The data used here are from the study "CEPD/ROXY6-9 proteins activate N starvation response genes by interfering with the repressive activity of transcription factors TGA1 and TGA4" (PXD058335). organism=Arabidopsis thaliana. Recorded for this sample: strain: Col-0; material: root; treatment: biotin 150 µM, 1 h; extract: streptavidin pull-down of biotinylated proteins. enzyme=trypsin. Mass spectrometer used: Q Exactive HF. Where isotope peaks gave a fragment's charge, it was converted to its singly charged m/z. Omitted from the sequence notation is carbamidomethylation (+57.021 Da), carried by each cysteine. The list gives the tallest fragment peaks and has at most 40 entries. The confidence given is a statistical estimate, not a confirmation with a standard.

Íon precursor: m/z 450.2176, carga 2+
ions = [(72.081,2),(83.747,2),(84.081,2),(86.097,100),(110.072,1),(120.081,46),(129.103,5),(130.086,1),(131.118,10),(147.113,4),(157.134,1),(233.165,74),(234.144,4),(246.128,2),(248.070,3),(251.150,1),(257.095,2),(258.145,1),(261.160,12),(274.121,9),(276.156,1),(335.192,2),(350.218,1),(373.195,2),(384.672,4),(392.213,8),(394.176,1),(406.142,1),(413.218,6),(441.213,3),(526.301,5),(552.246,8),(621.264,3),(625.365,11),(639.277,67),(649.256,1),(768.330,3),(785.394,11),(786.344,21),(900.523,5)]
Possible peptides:
  LFSCGTSK (very high)
Chemical formula: C38H62N10O13S; Calculated mass: 898.4219 Da; Precursor error: -1.3 ppm; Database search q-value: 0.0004; Neutral mass: 898.421 Da; Residues whose order the peaks leave open: none
Fragment ions:
147.113 y1
234.144 y2
335.192 y3
392.213 y4
552.246 y5
639.277 y6
786.344 y7
261.160 b2
129.103 y1-H2O
130.086 y1-NH3
621.264 y6-H2O
768.330 y7-H2O
384.672 y7-H2O^2
233.165 a2
441.213 p-H2O^2
248.070 int SC
84.081 immonium K-NH3
86.097 immonium L/I
120.081 immonium F